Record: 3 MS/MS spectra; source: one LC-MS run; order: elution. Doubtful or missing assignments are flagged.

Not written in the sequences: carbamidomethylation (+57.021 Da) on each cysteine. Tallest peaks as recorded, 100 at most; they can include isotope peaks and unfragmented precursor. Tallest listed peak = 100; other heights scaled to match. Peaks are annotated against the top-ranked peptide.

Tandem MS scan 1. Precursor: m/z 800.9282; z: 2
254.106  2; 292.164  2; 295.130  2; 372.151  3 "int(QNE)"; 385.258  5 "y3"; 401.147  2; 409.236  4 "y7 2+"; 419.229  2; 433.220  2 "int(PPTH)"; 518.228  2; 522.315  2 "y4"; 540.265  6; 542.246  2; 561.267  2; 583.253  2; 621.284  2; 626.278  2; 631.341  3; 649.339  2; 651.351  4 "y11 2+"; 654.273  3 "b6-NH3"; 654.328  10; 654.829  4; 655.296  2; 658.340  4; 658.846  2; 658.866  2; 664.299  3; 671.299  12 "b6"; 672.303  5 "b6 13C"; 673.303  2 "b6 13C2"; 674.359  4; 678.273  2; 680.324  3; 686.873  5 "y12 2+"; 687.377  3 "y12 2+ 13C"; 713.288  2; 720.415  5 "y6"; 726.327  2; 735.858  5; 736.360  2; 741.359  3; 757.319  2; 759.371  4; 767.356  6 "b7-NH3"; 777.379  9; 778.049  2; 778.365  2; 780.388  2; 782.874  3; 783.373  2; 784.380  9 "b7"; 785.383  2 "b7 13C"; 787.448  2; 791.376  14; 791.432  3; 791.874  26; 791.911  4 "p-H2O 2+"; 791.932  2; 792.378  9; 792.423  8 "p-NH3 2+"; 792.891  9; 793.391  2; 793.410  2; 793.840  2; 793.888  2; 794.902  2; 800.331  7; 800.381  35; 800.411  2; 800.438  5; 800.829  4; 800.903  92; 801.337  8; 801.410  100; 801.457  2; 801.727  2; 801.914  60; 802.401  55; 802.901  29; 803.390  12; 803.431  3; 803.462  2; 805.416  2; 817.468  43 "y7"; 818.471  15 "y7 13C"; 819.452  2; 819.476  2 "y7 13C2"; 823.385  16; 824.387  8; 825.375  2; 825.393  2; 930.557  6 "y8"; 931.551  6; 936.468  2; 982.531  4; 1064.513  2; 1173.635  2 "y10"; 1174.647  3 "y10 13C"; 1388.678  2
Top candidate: DIAQNELPPTHPIR (prob. 99%)
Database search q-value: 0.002
Observed mass: 1599.842 Da
Termini: one end was not made by the enzyme
Order not shown by the fragments: D1-I2, N5-E6, P9-T10, P12-R14

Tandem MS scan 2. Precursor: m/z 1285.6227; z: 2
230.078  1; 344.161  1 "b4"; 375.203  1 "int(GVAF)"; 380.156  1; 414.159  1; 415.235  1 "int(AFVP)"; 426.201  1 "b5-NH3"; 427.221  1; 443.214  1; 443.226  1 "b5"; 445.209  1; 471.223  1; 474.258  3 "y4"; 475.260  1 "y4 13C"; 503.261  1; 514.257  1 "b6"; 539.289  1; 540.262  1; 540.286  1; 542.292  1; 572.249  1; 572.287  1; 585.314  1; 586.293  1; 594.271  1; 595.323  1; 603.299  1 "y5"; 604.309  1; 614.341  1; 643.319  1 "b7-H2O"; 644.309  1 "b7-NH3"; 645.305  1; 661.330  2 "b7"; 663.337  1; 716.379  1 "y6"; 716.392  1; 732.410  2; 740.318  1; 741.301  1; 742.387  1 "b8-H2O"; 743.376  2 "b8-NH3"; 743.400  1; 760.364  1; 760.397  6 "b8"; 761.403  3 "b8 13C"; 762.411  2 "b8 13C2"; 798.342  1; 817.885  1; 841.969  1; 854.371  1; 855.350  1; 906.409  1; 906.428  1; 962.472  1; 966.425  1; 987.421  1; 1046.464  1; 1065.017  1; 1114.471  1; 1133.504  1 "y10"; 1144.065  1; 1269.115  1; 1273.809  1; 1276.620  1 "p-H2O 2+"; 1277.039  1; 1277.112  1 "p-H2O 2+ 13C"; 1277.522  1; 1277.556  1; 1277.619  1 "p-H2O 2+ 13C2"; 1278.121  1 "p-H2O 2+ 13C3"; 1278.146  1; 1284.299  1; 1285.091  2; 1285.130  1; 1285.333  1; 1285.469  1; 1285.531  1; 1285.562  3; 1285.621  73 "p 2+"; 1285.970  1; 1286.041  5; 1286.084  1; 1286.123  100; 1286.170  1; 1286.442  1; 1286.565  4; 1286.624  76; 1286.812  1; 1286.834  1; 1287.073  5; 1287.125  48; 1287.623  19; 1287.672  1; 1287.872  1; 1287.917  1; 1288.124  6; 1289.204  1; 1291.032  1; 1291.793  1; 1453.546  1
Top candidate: ASQGVAFVPISGWHGDNMIEPTEK (prob. 90%)
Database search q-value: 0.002
Observed mass: 2569.231 Da
Termini: one end was not made by the enzyme
Order not shown by the fragments: A1-G4, P9-H14, G15-M18, P21-K24

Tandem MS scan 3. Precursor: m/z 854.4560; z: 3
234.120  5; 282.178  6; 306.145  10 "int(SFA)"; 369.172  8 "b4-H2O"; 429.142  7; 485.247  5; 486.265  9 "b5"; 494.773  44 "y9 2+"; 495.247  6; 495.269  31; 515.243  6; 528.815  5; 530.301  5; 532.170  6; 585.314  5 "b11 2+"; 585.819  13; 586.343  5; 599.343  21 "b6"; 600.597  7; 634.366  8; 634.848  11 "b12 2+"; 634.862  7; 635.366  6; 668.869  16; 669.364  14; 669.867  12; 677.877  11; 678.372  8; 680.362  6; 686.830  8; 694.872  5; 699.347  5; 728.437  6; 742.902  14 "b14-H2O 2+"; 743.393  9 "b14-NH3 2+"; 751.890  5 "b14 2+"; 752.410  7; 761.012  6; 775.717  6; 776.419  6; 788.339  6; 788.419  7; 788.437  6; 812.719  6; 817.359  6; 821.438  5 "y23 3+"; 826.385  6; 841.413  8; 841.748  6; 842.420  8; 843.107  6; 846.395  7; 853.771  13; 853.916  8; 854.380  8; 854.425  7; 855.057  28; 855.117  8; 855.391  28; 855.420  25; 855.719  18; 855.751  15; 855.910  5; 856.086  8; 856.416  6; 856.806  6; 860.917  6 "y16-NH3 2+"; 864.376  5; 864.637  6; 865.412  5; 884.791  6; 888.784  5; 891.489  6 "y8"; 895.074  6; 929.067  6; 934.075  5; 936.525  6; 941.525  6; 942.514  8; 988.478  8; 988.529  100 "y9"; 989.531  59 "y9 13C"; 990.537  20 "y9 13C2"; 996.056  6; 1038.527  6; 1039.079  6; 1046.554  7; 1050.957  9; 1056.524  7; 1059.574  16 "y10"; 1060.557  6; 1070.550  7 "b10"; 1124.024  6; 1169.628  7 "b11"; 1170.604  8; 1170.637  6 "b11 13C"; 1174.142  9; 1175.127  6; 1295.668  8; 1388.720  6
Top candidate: VETGVLKPN[Deamidated]MVVSFAPSSLQTEVK (prob. 80%)
Observed mass: 2560.346 Da

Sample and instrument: Biological source: Adineta vaga. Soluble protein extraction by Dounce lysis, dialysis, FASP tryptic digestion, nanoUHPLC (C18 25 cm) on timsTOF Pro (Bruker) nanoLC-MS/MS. Conditions of this sample: material: whole animal soluble protein extract. Proteolysis was carried out with trypsin. The instrument was timsTOF Pro.